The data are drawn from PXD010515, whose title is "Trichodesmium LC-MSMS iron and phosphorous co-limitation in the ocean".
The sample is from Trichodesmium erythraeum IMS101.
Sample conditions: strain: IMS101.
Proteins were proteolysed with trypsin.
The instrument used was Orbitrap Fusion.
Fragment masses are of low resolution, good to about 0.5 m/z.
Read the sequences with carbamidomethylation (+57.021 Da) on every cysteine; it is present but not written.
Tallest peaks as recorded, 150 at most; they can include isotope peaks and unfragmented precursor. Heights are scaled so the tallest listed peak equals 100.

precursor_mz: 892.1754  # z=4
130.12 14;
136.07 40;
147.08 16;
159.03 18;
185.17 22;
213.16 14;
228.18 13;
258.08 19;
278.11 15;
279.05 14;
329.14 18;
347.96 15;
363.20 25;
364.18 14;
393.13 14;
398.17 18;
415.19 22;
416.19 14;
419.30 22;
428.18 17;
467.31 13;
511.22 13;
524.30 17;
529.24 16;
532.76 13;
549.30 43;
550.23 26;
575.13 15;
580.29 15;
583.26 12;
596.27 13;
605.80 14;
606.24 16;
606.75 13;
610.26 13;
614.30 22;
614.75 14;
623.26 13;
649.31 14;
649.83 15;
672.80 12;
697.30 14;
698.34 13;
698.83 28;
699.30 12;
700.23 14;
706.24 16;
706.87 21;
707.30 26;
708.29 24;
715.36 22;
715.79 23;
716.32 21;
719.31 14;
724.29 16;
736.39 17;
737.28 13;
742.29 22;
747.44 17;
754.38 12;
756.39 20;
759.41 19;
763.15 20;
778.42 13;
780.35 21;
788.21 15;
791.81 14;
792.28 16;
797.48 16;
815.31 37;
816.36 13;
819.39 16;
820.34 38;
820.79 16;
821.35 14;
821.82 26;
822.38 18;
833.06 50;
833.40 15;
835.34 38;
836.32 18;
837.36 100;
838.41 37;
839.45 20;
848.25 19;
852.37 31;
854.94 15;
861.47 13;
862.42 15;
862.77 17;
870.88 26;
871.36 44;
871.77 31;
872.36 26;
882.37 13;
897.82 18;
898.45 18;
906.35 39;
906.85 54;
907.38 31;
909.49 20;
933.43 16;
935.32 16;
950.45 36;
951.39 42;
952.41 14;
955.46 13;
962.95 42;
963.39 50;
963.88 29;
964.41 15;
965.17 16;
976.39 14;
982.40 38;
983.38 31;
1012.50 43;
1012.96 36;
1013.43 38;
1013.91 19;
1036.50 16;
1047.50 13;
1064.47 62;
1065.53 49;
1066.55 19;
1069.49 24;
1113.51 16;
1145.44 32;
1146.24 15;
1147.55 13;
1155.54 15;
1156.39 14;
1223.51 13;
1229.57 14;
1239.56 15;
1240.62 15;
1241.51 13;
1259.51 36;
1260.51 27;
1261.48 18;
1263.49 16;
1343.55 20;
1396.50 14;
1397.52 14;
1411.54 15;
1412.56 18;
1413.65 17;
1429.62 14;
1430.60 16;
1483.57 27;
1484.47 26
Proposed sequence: LTLHDQELNYDSLVIATGVSHNYFGNDWSEK
How sure: almost certain, 99%
Formula: C159H233N41O53
Calculated mass: 3564.6797 Da
Precursor mass error: -2.0 ppm
Bond coverage: 20 of 30
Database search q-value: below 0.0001
Taxon: Trichodesmium erythraeum
Neutral mass: 3564.672 Da
Stretches of unproven order: L1-D5, Q6-E7, D11-S12, T17-V19, N26-D27, S29-E30
Labelled peaks: 147.08 is y1 +K, 363.20 is y3 +SE, 549.30 is y4 +W, 778.42 is y6 +ND, 835.34 is y7 +G, 982.40 is y8 +F, 1145.44 is y9 +Y, 1259.51 is y10 +N, 1396.50 is y11 +H, 1483.57 is y12 +S, 871.36 is y15^2+ +TGV, 906.85 is y16^2+ +A, 963.39 is y17^2+ +I, 1012.50 is y18^2+ +V, 580.29 is b5, 837.36 is b7 +QE, 419.30 is b7^2+, 950.45 is b8 +L, 1064.47 is b9 +N, 532.76 is b9^2+, 614.30 is b10^2+ +Y, 715.36 is b12^2+ +DS, 258.08 is y2-18, 819.39 is b7-18, 933.43 is b8-17, 1047.50 is b9-17, 1412.56 is b12-17, 742.29 is y12^2+ or y20^3+, 820.34 is y14^2+ or b7-17, 1429.62 is b12 or y25^2+, 136.07 is immonium Y, 159.03 is immonium W, 836.32 is y7 isotope, 838.41 is b7 isotope, 1065.53 is b9 isotope, 1260.51 is y10 isotope, 1397.52 is y11 isotope, 1413.65 is b12-17 isotope, 1484.47 is y12 isotope